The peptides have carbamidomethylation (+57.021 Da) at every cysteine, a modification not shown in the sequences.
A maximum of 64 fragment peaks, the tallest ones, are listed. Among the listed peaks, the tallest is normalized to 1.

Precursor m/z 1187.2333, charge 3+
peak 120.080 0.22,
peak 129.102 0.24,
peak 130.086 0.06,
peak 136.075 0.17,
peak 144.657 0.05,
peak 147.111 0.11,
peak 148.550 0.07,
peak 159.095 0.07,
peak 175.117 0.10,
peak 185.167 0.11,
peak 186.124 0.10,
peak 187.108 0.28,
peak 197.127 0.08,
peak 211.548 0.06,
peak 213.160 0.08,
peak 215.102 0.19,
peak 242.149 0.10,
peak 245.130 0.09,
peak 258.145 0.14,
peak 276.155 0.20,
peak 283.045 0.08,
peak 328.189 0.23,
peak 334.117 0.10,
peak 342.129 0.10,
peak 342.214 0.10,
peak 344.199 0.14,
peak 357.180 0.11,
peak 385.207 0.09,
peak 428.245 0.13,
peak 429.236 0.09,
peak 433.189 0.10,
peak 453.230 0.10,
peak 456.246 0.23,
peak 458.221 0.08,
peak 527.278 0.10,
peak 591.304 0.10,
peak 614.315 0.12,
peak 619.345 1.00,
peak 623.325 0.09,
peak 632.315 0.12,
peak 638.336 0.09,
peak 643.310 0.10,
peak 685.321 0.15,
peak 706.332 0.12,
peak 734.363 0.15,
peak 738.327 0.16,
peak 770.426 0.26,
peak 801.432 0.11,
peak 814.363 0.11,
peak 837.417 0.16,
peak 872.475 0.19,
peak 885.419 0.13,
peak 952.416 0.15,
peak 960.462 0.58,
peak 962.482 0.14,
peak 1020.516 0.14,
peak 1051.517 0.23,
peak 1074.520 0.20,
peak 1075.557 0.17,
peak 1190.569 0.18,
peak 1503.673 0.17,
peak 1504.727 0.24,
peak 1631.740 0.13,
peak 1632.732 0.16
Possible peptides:
1) DVLGAYSMDVITSTSFGVNVDSLNNPEDPFVEK | fairly high
Formula: C156H239N37O56S
Calculated mass: 3558.6712 Da
Precursor mass error: +1.9 ppm
Matched intensity: 52%
Bond coverage: 13 of 32
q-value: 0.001
From protein: Cytochrome P450 3A11 (Cyp3a11, Q64459)
Protein positions: 174-206
Taxon: Mus musculus
Precursor neutral mass: 3558.678 Da
What each peak is: {"120.08": "immonium F", "129.10": "y1-H2O+", "130.09": "y1-NH3+", "136.08": "immonium Y", "147.11": "y1+", "187.11": "a2+", "213.16": "VL internal", "215.10": "b2+", "242.15": "LGA internal", "245.13": "PF internal", "258.15": "y2-H2O+", "276.16": "y2+", "328.19": "b3+", "342.13": "PED internal", "385.21": "b4+", "429.24": "DVIT internal", "456.25": "b5+", "619.35": "y5+", "685.32": "PEDPFV internal", "706.33": "b7+", "734.36": "y6+", "952.42": "b9+", "960.46": "y8+", "1074.52": "y9+", "1503.67": "y13+"}

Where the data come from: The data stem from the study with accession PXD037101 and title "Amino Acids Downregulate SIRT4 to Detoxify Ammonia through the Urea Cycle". The sample was obtained from Mus musculus. Sample details: material: liver; extract: carbamyl-lysine peptide immunoenrichment. Protease for the digest: trypsin. Run on Orbitrap Fusion Lumos, fragmented with HCD.